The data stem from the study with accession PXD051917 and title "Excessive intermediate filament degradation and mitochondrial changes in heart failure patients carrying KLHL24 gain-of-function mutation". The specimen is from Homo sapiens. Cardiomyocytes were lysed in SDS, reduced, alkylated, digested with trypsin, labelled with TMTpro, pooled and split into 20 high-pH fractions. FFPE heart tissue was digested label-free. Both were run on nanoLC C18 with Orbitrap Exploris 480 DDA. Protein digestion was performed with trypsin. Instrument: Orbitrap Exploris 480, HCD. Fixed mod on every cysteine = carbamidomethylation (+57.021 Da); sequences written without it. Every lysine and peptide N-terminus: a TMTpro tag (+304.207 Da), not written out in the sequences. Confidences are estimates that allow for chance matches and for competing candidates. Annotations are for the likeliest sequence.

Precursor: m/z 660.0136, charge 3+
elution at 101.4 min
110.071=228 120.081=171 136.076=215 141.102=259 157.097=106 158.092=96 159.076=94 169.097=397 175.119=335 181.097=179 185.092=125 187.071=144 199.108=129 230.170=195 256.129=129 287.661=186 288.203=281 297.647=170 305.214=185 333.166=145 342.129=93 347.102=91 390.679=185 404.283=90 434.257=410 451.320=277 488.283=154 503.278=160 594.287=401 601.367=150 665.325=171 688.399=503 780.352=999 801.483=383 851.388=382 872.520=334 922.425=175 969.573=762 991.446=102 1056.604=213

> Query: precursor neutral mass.
The neutral mass is 1977.019 Da, from (m/z − 1.00728) × 3.

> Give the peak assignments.
175.119 y1+ +R, 288.203 y2+ +L, 488.283 y4+ +AE, 601.367 y5+ +L, 688.399 y6+ +S, 801.483 y7+ +L, 872.520 y8+ +A, 969.573 y9+ +P, 1056.604 y10+ +S, 434.257 b1+ +E, 594.287 b2+ +C, 665.325 b3+ +A, 780.352 b4+ +D, 851.388 b5+ +A, 922.425 b6+ +A, 158.092 y1-NH3+, 991.446 b7-H2O+, 141.102 int(PA-CO), 157.097 int(SP-CO), 159.076 int(AS), 169.097 int(PA), 185.092 int(SP), 187.071 int(AD), 256.129 int(ASP), 347.102 int(CAD), 305.214 cleaved tag

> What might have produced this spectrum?
ECADAASPALSLAELR
Conf.: 99%

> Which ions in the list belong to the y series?
y1, y2, y4, y5, y6, y7, y8, y9 and y10.

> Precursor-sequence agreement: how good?
The computed m/z is 660.0127; the error is therefore +1.4 ppm.